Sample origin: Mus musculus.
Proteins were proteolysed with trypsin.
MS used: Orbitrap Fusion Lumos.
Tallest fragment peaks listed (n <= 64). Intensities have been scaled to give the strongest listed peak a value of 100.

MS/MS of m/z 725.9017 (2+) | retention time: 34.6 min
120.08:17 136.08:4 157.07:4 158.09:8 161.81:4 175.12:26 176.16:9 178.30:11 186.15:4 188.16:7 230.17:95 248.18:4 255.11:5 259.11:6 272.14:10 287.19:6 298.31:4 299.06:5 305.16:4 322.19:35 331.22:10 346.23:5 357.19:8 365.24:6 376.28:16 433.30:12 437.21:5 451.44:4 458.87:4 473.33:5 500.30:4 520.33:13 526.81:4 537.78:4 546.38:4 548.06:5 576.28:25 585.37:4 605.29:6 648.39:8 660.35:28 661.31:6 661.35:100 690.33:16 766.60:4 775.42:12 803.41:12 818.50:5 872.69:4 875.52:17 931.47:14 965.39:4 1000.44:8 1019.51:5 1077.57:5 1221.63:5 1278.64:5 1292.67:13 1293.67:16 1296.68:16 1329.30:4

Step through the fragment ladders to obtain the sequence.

The precursor appears at m/z 725.9017 with charge 2+; its neutral mass is 1449.789 Da.

y series | from C-terminus | start H2O + H+ (19.018):
y1 376.28: +357.26 = K(+229.16)
y2 433.30: +57.02 = G
y3 520.33: +87.03 = S
y4 648.39: +128.06 = Q
y6 818.50: +170.11 = possibly A + V, or G + L/I (order not shown)
y7 875.52: +57.02 = G
y9 1077.57: +202.05 = possibly D + S (order not shown)
Step from the last y ion to MH+: 373.23 = possibly G + S, after taking off the terminal +229.16 (order not shown)

b ions: N-terminus first, starting mass one proton (1.007):
b1 287.19: +286.18 = G with the terminal +229.16
b? 576.28: +289.09 = possibly C(+57.02) + E (order not shown)
b? 690.33: +114.05 = maybe N, or G + G
b? 803.41: +113.08 = L/I
b? 931.47: +128.06 = Q
From the last b ion to the whole peptide (MH+ - H2O): 501.32 = a gap (residues unknown)

Given the precursor mass, the b ion at 287.19 and the y ion at 1077.57 break bonds that are 87.04 apart: S
Given the precursor mass, the b ion at 690.33 and the y ion at 818.50 break bonds that are 57.03 apart: G

Sequence with mass gaps: (+229.16)-GS[gap 202.05]GGLQSGK(+229.16). L stands for leucine or isoleucine, which have the same mass.

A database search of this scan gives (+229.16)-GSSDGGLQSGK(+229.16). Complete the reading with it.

202.05: SD, 202.059 by calculation
The whole peptide comes to 1449.783 Da, against 1449.789 measured.

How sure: 99%
Peaks accounted for: intact tag (230.17) | b(4) (576.28) | y(7) (875.52) | y(1) (376.28) | b(6) (690.33) | b(8) (931.47) | y(3) (520.33) | y(2) (433.30) | b(7) (803.41) | a(7) (775.42) | y(4) (648.39) | b(1) (287.19) | y(9) (1077.57) | y(6) (818.50) | a(2) (346.23)